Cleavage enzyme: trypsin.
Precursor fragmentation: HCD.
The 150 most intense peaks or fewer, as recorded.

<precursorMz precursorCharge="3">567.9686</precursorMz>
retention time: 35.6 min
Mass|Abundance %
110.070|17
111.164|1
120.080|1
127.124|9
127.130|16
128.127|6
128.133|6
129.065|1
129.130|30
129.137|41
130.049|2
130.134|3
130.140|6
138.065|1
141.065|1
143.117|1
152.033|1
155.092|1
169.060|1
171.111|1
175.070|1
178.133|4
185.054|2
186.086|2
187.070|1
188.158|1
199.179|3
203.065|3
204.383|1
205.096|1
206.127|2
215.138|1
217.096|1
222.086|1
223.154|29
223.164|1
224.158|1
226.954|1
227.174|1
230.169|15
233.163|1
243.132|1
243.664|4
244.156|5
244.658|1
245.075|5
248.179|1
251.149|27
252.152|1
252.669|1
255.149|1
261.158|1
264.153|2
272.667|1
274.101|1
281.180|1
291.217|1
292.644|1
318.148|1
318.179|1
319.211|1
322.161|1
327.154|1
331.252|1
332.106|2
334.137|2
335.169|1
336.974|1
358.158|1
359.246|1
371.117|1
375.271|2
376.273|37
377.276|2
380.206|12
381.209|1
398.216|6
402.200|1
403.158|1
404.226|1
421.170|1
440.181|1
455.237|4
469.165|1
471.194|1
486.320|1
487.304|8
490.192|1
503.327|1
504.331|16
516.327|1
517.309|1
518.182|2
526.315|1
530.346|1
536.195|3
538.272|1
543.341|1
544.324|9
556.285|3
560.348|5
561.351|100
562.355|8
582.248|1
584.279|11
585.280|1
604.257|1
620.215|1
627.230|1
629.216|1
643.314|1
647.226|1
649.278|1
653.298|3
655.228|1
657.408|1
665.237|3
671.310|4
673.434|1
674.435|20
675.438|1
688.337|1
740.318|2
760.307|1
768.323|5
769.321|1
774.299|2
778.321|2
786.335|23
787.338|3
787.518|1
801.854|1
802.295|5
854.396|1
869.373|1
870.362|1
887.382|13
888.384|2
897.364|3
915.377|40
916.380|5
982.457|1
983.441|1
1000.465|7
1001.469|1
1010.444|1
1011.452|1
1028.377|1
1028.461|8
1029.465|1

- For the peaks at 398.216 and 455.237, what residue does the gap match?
  The gap is 57.021, which matches glycine (G), residue mass 57.021.

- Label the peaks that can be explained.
  y1 +K(+229.16) at 376.273; y2 +Q at 504.331; y2²⁺ at 252.669; y3 +G at 561.351; y3²⁺ at 281.180; y4 +I at 674.435; y5 +L at 787.518; b2 +HI at 251.149; b3 +F at 398.216; b4 +G at 455.237; b5 +E at 584.279; b5²⁺ at 292.644; b6 +S at 671.310; b7 +D at 786.335; b8 +E at 915.377; b9 +L at 1028.461; y1-NH3 at 359.246; y2-H2O at 486.320; y2-NH3 at 487.304; y2-NH3²⁺ at 244.156; y3-H2O at 543.341; y3-NH3 at 544.324; y3-NH3²⁺ at 272.667; y4-NH3 at 657.408; b3-H2O at 380.206; b6-H2O at 653.298; b6-H2O²⁺ at 327.154; b7-H2O at 768.323; b8-H2O at 897.364; b9-H2O at 1010.444; a2 at 223.154; a5 at 556.285; a6 at 643.314; a8 at 887.382; a9 at 1000.465; internal IG-CO at 143.117; internal GE-H2O at 169.060; internal IG at 171.111; internal SD-CO at 175.070; internal SD-H2O at 185.054; internal GQ at 186.086; internal GE at 187.070; internal LI-CO at 199.179; internal SD at 203.065; internal FG at 205.096; internal EL-CO at 215.138; internal LI at 227.174; internal IF-CO at 233.163; internal EL at 243.132; internal DE at 245.075; internal IF at 261.158; internal GES at 274.101; internal IFG at 318.179; internal ESD at 332.106; internal FGE at 334.137; internal DEL at 358.158; internal FGES at 421.170; imm. H at 110.070; imm. F at 120.080; intact tag at 230.169; reporter ion at 127.124; reporter ion at 127.130; reporter ion at 128.127; reporter ion at 128.133; reporter ion at 129.130; reporter ion at 129.137; reporter ion at 130.134; reporter ion at 130.140; a2+i at 224.158; y2-NH3²⁺+i at 244.658; b2+i at 252.152; y1+i at 377.276; b3-H2O+i at 381.209; y3+i at 562.355; b5+i at 585.280; y4+i at 675.438; b7-H2O+i at 769.321; b7+i at 787.338; a8+i at 888.384; b8+i at 916.380; a9+i at 1001.469; b9+i at 1029.465

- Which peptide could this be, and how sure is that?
  1. HIFGESDELIGQK(+229.16) (99%)

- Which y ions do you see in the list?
  y1, y2, y3, y4 and y5.

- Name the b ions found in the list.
  b2, b3, b4, b5, b6, b7, b8 and b9.

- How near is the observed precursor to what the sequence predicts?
  The expected m/z is 567.9718, making the error -5.7 ppm.